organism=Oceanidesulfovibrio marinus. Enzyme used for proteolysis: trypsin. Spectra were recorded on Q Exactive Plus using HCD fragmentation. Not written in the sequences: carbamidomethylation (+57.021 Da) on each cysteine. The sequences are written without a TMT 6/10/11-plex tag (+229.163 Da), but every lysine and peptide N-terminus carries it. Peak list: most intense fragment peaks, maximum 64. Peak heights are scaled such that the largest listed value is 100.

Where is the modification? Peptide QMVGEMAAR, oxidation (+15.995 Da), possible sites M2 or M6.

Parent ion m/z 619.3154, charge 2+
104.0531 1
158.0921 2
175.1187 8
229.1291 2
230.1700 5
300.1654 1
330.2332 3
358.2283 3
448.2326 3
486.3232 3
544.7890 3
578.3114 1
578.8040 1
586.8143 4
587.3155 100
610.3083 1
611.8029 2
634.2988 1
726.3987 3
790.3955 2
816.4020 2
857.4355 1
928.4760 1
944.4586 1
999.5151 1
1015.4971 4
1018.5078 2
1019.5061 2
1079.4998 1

The ions y4 at 448.2326, y6 at 634.2988 and b5 at 790.3955 fit M2 and not M6. Localized to M2: QM[Oxidation]VGEMAAR.

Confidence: very high
Peak identities: {"parent-CH4SO++": 587.3155, "y1": 175.1187, "cleaved tag": 230.1700, "y4": 448.2326, "b1": 358.2283, "a1": 330.2332, "b5-CH4SO": 726.3987, "y8-CH4SO": 816.4020, "y2-NH3": 229.1291, "y1-NH3": 158.0921, "b5": 790.3955, "b8-CH4SO": 999.5151, "imm. M": 104.0531, "y3-NH3": 300.1654, "y6": 634.2988, "parent-H2O++": 610.3083, "b7-CH4SO": 928.4760, "b6-CH4SO": 857.4355}